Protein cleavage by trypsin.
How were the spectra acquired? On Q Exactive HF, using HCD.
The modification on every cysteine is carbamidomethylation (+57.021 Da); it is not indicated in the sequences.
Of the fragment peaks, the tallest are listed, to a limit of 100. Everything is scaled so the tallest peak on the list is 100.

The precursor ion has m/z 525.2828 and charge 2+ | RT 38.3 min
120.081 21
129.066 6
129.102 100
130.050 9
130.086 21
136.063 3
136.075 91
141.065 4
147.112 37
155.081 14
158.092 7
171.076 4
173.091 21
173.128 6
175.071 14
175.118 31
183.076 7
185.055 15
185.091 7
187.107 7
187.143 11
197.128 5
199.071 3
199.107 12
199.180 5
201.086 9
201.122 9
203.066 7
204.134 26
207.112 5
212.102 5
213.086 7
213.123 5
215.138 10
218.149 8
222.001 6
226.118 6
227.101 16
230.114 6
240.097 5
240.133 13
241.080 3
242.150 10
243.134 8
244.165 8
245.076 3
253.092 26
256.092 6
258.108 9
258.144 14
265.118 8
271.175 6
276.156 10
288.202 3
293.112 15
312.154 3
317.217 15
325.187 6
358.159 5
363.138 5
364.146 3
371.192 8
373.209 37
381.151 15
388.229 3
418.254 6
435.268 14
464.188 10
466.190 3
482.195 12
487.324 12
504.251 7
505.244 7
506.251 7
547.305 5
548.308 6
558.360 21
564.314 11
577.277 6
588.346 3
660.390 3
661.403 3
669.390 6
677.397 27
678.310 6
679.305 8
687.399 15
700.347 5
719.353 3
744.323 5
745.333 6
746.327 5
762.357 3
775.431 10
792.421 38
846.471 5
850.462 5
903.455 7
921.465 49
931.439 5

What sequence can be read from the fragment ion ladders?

With m/z 525.2828 and charge 2+, the precursor has a neutral mass of 1048.551 Da.

Stepping through the y ions from the C-terminus, beginning from water plus a proton (19.018):
y1 175.118: +156.100 = R
y2 288.202: +113.084 = L/I
y3 435.268: +147.066 = F
y4 564.314: +129.046 = E
y5 677.397: +113.083 = L/I
y6 792.421: +115.024 = D
y7 921.465: +129.044 = E
Final y -> MH+: 128.09 = K

So the match is KEDIEFIR, and its mass works out to 1048.555 Da. The masses do not tell L from I, so that choice is not read from the ladders.

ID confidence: high
Peak assignments:
| m/z | ion |
|---|---|
| 921.465 | y7 |
| 792.421 | y6 |
| 175.118 | y1 |
| 677.397 | y5 |
| 120.081 | imm F |
| 258.144 | b2 |
| 435.268 | y3 |
| 240.133 | b2-18 |
| 564.314 | y4 |
| 158.092 | y1-17 |
| 903.455 | y7-18 |
| 745.333 | b6-17 |
| 271.175 | y2-17 |
| 358.159 | int. EDI |
| 288.202 | y2 |
Likely co-fragmented peptide: EAYEAGLIGK, charge 2, m/z 525.77; its peaks: y1 147.112, b2 201.086, y2 204.134, y3 317.217, b3 364.146, y5 487.324, y6 558.360, y7 687.399, y8 850.462